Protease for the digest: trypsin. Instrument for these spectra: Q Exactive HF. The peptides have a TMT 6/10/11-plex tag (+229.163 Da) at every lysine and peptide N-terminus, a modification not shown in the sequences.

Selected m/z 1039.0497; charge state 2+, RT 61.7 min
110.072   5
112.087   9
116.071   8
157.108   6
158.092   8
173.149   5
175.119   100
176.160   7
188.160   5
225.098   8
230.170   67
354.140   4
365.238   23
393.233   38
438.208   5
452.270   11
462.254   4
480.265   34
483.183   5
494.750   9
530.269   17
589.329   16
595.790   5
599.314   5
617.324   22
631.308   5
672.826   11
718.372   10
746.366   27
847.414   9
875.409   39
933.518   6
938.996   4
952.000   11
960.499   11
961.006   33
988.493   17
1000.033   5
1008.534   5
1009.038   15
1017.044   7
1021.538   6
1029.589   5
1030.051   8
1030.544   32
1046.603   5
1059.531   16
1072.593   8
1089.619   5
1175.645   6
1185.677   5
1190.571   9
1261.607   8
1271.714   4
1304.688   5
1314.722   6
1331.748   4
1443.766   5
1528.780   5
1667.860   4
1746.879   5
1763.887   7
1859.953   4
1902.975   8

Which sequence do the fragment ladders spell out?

Taking the precursor at m/z 1039.0497 with its charge of 2+, we get a neutral mass of 2076.085 Da.

y series, reading in from the C-terminus, initial value water plus a proton (19.018):
y1 175.119: +156.101 = R
y(n) 1089.619: +914.500 = an unassigned stretch
y(n) 1331.748: +242.129 = a gap (could be E + L/I, in either order)
Delta (MH+ - last y): 745.34 = an unassigned stretch

Series: b; read from: N-terminus; start: a proton (1.007):
b1 393.233: +392.226 = Y with the terminal +229.16
b2 480.265: +87.032 = S
b3 617.324: +137.059 = H
b4 746.366: +129.042 = E
b5 875.409: +129.043 = E
b6 988.493: +113.084 = L/I
b7 1059.531: +71.038 = A
b8 1190.571: +131.040 = M
b9 1261.607: +71.036 = A
b(n) 1746.879: +485.272 = an unassigned stretch
The last b ion falls 312.20 short of MH+ minus water, which corresponds to tentatively R + R

Between the cleavages of b 1746.879 and y 175.119, by the precursor mass: 156.10 = R

These singly charged ions give only part of the sequence: YSHEELAMA(485.272 Da)RR. Each L may be isoleucine.

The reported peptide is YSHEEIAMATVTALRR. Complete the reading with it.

485.272 Da is TVTAL, whose residues add up to 485.285.
The peptide's calculated mass is 2076.099 Da.

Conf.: very strong
Explained peaks:
m/z 110.072: H immonium
m/z 112.087: R-NH3 immonium
m/z 157.108: y1-H2O
m/z 158.092: y1-NH3
m/z 175.119: y1
m/z 225.098: internal SH
m/z 230.170: whole tag
m/z 354.140: internal SHE
m/z 365.238: a1
m/z 393.233: b1
m/z 452.270: a2
m/z 462.254: b2-H2O
m/z 480.265: b2
m/z 483.183: internal SHEE
m/z 589.329: a3
m/z 595.790: b8++
m/z 599.314: b3-H2O
m/z 617.324: b3
m/z 631.308: b9++
m/z 672.826: b10-H2O++
m/z 718.372: a4
m/z 746.366: b4
m/z 847.414: a5
m/z 875.409: b5
m/z 952.000: b15++
m/z 960.499: a6
m/z 988.493: b6
m/z 1030.051: p-H2O++
m/z 1030.544: p-NH3++
m/z 1059.531: b7
m/z 1072.593: y10-NH3
m/z 1089.619: y10
m/z 1185.677: y11-NH3
m/z 1190.571: b8
m/z 1261.607: b9
m/z 1314.722: y12-NH3
m/z 1331.748: y12
m/z 1443.766: y13-NH3
m/z 1667.860: y15-NH3
m/z 1746.879: b14